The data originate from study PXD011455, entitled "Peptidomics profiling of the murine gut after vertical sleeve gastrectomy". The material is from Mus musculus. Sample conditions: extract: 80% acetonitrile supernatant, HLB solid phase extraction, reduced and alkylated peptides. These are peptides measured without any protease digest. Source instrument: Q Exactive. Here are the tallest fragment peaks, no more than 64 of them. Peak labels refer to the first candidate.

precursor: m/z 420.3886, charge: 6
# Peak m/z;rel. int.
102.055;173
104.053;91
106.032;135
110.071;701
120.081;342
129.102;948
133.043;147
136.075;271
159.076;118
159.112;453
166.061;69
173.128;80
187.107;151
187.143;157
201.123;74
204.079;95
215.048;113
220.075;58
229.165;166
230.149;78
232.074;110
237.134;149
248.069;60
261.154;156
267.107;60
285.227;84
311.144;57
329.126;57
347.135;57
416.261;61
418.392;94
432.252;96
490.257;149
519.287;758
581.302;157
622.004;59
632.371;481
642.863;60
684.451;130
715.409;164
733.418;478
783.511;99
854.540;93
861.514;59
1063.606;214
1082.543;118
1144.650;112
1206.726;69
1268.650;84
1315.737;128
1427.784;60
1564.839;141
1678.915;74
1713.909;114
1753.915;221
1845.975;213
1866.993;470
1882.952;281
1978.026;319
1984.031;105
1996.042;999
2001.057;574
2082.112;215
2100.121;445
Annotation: 102.06 is Imm-E, 110.07 is Imm-H, 133.04 is Imm-C(cam), 204.08 is a2, 232.07 is b2, 329.13 is int. C(+57.02)SV-H2O, 347.14 is int. C(+57.02)SV, 432.25 is y4, 519.29 is y5, 622.00 is y17+++, 632.37 is y6, 715.41 is y7-H2O, 733.42 is y7, 861.51 is y8, 1063.61 is y10, 1427.78 is y13, 1564.84 is y14, 1845.98 is y17-H2O, 1984.03 is y18-NH3, 2001.06 is y18, 2082.11 is y19-H2O, 2100.12 is y19
Candidate peptides:
1) AC(+57.02)SVVHEGLHNHLTTKTISRSLG, 99%
Molecular formula: C106H177N35O34S
Monoisotopic mass: 2516.2918 Da
Matched intensity: 41%
Cleavages seen: 12 of 22
Measured neutral mass: 2516.288 Da
Order not shown by the fragments: A1-C2, S3-V4, E7-L9, N11-L13, R20-G23